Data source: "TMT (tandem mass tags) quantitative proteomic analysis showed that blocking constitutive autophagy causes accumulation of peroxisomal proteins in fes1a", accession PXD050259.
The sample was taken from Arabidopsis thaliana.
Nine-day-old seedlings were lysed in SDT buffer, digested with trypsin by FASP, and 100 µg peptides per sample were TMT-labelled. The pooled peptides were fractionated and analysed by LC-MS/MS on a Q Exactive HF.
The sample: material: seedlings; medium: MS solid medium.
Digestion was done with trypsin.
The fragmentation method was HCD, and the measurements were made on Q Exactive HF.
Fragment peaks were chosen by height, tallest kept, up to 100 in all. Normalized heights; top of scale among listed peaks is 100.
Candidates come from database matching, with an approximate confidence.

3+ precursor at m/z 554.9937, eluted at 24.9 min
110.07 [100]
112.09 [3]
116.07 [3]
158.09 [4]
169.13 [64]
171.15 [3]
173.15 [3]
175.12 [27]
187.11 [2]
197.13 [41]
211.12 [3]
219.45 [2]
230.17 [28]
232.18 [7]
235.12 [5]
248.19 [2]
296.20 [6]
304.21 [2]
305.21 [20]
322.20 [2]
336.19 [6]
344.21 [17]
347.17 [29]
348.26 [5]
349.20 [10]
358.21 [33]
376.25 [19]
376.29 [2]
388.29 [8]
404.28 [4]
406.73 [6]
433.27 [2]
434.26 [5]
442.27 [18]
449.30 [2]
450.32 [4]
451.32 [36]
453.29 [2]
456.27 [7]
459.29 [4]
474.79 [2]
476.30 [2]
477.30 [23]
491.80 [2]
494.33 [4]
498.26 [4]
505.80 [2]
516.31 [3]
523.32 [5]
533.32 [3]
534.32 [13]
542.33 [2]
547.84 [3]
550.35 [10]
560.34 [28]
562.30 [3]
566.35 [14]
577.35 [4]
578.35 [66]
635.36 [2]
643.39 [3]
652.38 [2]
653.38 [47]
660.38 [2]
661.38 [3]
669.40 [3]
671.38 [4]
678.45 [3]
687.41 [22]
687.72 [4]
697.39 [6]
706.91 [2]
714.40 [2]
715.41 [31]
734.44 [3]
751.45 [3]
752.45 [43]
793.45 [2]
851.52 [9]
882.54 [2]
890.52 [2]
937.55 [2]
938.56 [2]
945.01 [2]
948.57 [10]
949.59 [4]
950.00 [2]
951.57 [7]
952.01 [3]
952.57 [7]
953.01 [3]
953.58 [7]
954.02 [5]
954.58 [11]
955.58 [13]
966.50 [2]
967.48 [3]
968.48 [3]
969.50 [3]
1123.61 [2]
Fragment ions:
  451.32 y1
  566.35 y2
  653.38 y3
  752.45 y4
  851.52 y5
  948.57 y6
  474.79 y6++
  376.25 b1
  477.30 b2
  578.35 b3
  715.41 b4
  358.21 b4++
  406.73 b5++
  456.27 b6++
  505.80 b7++
  635.36 y3-H2O
  734.44 y4-H2O
  459.29 b2-H2O
  560.34 b3-H2O
  697.39 b4-H2O
  349.20 b4-H2O++
  348.26 a1
  449.30 a2
  550.35 a3
  687.41 a4
  169.13 int. PV-CO
  187.11 int. VS
  197.13 int. PV
  235.12 int. HP
  296.20 int. PVV
  498.26 int. PVVSD
  110.07 imm(H)
  305.21 whole tag
Leading candidate: [TMTpro]-ATTHPVVSDK[TMTpro] - firm
Explained intensity: 66% | Bond coverage: 9 of 9 | Neutral mass: 1661.959 Da | Residues whose order the peaks leave open: none